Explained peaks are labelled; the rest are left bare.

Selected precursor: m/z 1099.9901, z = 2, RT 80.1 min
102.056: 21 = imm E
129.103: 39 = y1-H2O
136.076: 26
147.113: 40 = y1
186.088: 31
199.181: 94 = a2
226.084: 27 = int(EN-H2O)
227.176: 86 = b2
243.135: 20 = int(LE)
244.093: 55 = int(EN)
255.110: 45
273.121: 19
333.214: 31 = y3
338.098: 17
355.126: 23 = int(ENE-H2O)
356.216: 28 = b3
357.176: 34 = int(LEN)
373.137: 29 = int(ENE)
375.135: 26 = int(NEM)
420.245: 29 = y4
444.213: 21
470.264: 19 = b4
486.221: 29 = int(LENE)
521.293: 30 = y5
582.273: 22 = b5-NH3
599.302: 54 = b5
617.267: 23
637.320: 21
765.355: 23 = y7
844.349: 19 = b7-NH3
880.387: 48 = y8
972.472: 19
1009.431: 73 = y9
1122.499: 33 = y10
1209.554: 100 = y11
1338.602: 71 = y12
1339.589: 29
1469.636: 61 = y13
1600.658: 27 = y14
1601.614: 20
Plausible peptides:
1) ILENEMMESLEDDETSSVK | firm, 99%
Modified residues: none; Calculated mass: 2197.9606 Da; Precursor error: +2.3 ppm; Intensity explained: 81%; Bond coverage: 15 of 18

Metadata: Source species: Marchantia polymorpha. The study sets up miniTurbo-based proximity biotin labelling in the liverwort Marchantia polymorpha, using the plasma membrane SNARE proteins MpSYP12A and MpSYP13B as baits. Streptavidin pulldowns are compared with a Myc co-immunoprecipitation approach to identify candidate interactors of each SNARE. Proteolysis was carried out with trypsin. Spectra were acquired by HCD fragmentation; the instrument was Q Exactive.